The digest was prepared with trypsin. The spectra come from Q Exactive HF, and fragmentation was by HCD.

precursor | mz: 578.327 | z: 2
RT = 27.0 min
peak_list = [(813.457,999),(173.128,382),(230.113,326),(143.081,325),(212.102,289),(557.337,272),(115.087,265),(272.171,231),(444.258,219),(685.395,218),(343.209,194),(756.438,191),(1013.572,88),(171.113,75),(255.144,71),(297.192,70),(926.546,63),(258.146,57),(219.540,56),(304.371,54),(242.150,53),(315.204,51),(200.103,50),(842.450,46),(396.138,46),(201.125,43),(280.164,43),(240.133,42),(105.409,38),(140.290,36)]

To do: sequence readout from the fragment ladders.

For the precursor at m/z 578.327 in charge state 2+, the neutral mass is 1154.639 Da.

y ladder as read from the C-terminus, with water plus a proton (19.018) as the base:
y2 272.171: +253.153 = maybe P + R; order not shown
y3 343.209: +71.038 = A
y4 444.258: +101.049 = T
y5 557.337: +113.079 = L/I
y6 685.395: +128.058 = Q
y7 756.438: +71.043 = A
y9 926.546: +170.108 = maybe A + V, or G + L/I; order not shown
y10 1013.572: +87.026 = S
Delta (MH+ - last y): 142.07 = perhaps A + A

Starting from a proton (1.007), the b series reads from the N-terminus:
b2 143.081: +142.074 = perhaps A + A
b3 230.113: +87.032 = S
b 813.457: +583.344 = residues left unassigned
Beyond the last b ion, up to the whole peptide (MH+, less water): 324.18 = residues left unassigned

Reading, N- to C-terminus: <gap 142.074>S<gap 170.108>AQLTA<gap 253.153> (unresolved stretches are given as masses). L = Leu or Ile.

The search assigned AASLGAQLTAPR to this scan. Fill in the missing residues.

AA weighs 142.074, for the gap of 142.074.
LG weighs 170.106, for the gap of 170.108.
PR weighs 253.154, for the gap of 253.153.
The peptide's calculated mass is 1154.641 Da.

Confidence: 0.99
Assigned peaks:
115.09: a2
143.08: b2
171.11: LG internal
173.13: SL-CO internal
200.10: AQ internal
201.13: SL internal
212.10: b3-H2O
230.11: b3
240.13: SLG-H2O internal
242.15: QL internal
255.14: y2-NH3
258.15: SLG internal
272.17: y2
343.21: y3
444.26: y4
557.34: y5
685.40: y6
756.44: y7
813.46: b9
926.55: y9
1013.57: y10